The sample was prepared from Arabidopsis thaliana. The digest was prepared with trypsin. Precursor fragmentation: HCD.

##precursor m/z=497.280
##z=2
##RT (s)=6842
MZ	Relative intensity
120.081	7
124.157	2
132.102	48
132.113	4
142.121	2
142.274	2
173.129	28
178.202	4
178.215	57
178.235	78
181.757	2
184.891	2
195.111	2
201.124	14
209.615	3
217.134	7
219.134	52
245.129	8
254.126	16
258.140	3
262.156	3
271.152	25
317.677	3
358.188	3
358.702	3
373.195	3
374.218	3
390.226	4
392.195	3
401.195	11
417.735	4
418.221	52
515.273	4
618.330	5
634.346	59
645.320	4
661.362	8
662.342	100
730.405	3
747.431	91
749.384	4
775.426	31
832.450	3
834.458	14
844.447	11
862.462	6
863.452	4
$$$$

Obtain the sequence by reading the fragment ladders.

The precursor at m/z 497.280 with charge 2+ has a neutral mass of 992.545 Da.

b series, reading in from the N-terminus, initial value a proton (1.007):
b2 271.152: +270.145 = a gap (could be N + R, in either order)
b3 418.221: +147.069 = F
b4 515.273: +97.052 = P
b5 662.342: +147.069 = F
b6 775.426: +113.084 = L/I
b7 862.462: +87.036 = S
The gap from the last b ion to the whole peptide (MH+, less water) is 113.08, which corresponds to L/I

These singly charged ions give only part of the sequence: [270.145]FPFLSL. L = Leu or Ile.

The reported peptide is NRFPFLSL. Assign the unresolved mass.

NR accounts for the 270.145 gap (calc. 270.144).
Total: 992.544 Da calculated, 992.545 Da from the precursor.

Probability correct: 99%
Ion assignments: 132.102 -> y1; 219.134 -> y2; 271.152 -> b2; 418.221 -> b3; 515.273 -> b4; 258.140 -> b4²⁺; 662.342 -> b5; 775.426 -> b6; 862.462 -> b7; 201.124 -> y2-H2O; 254.126 -> b2-NH3; 401.195 -> b3-NH3; 645.320 -> b5-NH3; 844.447 -> b7-H2O; 390.226 -> a3; 634.346 -> a5; 747.431 -> a6; 834.458 -> a7; 217.134 -> internal-FP-CO; 245.129 -> internal-FP; 392.195 -> internal-FPF; 120.081 -> F immonium